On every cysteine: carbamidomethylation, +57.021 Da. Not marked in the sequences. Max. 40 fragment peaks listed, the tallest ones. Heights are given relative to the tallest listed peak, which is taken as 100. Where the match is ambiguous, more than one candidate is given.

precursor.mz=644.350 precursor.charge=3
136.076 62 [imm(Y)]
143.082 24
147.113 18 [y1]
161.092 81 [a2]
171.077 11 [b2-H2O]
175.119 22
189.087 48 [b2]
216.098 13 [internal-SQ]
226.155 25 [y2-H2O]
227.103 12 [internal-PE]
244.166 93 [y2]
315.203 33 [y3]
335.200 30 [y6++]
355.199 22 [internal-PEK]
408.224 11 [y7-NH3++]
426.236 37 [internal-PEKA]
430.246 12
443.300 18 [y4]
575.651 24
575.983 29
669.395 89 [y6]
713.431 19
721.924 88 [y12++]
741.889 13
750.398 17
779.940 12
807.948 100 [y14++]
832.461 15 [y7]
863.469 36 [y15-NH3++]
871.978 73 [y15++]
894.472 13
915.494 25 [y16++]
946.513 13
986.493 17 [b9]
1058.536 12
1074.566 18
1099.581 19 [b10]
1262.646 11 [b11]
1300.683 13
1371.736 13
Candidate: TSQGDIRVELYPEKAPK
P(correct): 0.99
PTMs: none
Molecular formula: C85H139N23O28
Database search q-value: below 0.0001
Order taken from the database: G4-D5, I6-E9, P12-E13

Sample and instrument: The sample under study is from Burkholderia sp. H5.7(2011). Sample details: strain: SRS-46; genome: SAMN08567954; material: cells; treatment: untreated (no uranium); dose: 0 µM uranium; time: 1 day; medium: 4 M medium with 0.04% yeast extract. Digested with trypsin. Instrument = Q Exactive.